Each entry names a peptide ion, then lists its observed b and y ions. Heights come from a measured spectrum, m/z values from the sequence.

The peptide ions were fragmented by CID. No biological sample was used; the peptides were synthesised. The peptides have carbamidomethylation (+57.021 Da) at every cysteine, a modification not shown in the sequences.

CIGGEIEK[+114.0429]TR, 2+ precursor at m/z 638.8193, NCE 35
mz 274.122 intens 160 "b2"
mz 276.167 intens 150 "y2"
mz 331.143 intens 140 "b3"
mz 380.719 intens 10 "y5(2+)"
mz 388.165 intens 20 "b4"
mz 445.241 intens 40 "y6(2+)"
mz 501.240 intens 40 "b8(2+)"
mz 502.262 intens 100 "y8(2+)"
mz 517.208 intens 220 "b5"
mz 518.305 intens 280 "y3"
mz 558.804 intens 340 "y9(2+)"
mz 630.292 intens 900 "b6"
mz 647.347 intens 370 "y4"
mz 759.334 intens 120 "b7"
mz 760.431 intens 360 "y5"
mz 889.474 intens 90 "y6"
mz 946.495 intens 160 "y7"
mz 1001.472 intens 100 "b8"
mz 1003.517 intens 1000 "y8"
mz 1102.520 intens 50 "b9"

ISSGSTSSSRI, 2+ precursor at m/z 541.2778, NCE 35
mz 201.123 intens 180 "b2"
mz 288.203 intens 30 "y2"
mz 369.193 intens 20 "y7(2+)"
mz 375.235 intens 150 "y3"
mz 397.704 intens 40 "y8(2+)"
mz 432.209 intens 1000 "b5"
mz 441.220 intens 330 "y9(2+)"
mz 462.267 intens 200 "y4"
mz 475.731 intens 540 "b10(2+)"
mz 484.736 intens 210 "y10(2+)"
mz 533.257 intens 480 "b6"
mz 549.299 intens 260 "y5"
mz 620.289 intens 50 "b7"
mz 650.347 intens 220 "y6"
mz 707.321 intens 30 "b8"
mz 737.379 intens 110 "y7"
mz 794.400 intens 150 "y8"
mz 881.432 intens 680 "y9"
mz 950.454 intens 30 "b10"
mz 968.464 intens 170 "y10"

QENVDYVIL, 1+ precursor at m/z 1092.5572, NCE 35
mz 372.151 intens 20 "b3"
mz 471.220 intens 50 "b4"
mz 586.247 intens 80 "b5"
mz 721.413 intens 10 "y6"
mz 749.310 intens 210 "b6"
mz 835.456 intens 20 "y7"
mz 848.378 intens 800 "b7"
mz 961.463 intens 1000 "b8"

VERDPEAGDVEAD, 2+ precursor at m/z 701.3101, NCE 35
mz 205.082 intens 10 "y2"
mz 229.118 intens 20 "b2"
mz 334.124 intens 50 "y3"
mz 385.219 intens 20 "b3"
mz 399.193 intens 10 "b7(2+)"
mz 427.704 intens 10 "b8(2+)"
mz 433.193 intens 40 "y4"
mz 485.217 intens 40 "b9(2+)"
mz 500.246 intens 110 "b4"
mz 534.751 intens 160 "b10(2+)"
mz 548.220 intens 20 "y5"
mz 587.255 intens 20 "y11(2+)"
mz 599.273 intens 510 "b11(2+)"
mz 605.241 intens 70 "y6"
mz 634.791 intens 1000 "b12(2+)"
mz 651.776 intens 40 "y12(2+)"
mz 676.278 intens 120 "y7"
mz 726.342 intens 120 "b6"
mz 797.379 intens 180 "b7"
mz 854.400 intens 30 "b8"
mz 902.374 intens 70 "y9"
mz 969.427 intens 150 "b9"
mz 1017.401 intens 30 "y10"
mz 1068.496 intens 240 "b10"
mz 1173.502 intens 20 "y11"
mz 1197.538 intens 110 "b11"

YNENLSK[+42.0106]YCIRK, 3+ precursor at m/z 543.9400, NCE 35
mz 278.114 intens 100 "b2"
mz 370.200 intens 10 "y5(2+)"
mz 407.156 intens 30 "b3"
mz 455.252 intens 30 "y6(2+)"
mz 498.768 intens 230 "y7(2+)"
mz 521.199 intens 20 "b4"
mz 555.310 intens 140 "y8(2+)"
mz 612.332 intens 280 "y9(2+)"
mz 634.283 intens 10 "b5"
mz 676.853 intens 1000 "y10(2+)"
mz 733.875 intens 480 "y11(2+)"
mz 739.392 intens 130 "y5"

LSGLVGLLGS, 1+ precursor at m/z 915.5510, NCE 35
mz 371.229 intens 20 "b4"
mz 446.261 intens 50 "y5"
mz 470.297 intens 80 "b5"
mz 527.319 intens 140 "b6"
mz 545.329 intens 70 "y6"
mz 640.403 intens 690 "b7"
mz 715.435 intens 60 "y8"
mz 753.487 intens 1000 "b8"
mz 802.467 intens 10 "y9"
mz 810.508 intens 360 "b9"

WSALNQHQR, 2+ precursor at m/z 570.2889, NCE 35
mz 175.119 intens 90 "y1"
mz 274.119 intens 70 "b2"
mz 284.651 intens 10 "y4(2+)"
mz 303.178 intens 460 "y2"
mz 341.673 intens 70 "y5(2+)"
mz 345.156 intens 170 "b3"
mz 398.215 intens 140 "y6(2+)"
mz 433.733 intens 1000 "y7(2+)"
mz 440.236 intens 390 "y3"
mz 458.240 intens 90 "b4"
mz 477.249 intens 620 "y8(2+)"
mz 483.233 intens 70 "b8(2+)"
mz 682.338 intens 880 "y5"
mz 700.341 intens 70 "b6"
mz 795.422 intens 400 "y6"
mz 837.400 intens 300 "b7"
mz 866.459 intens 440 "y7"
mz 953.491 intens 150 "y8"
mz 965.459 intens 200 "b8"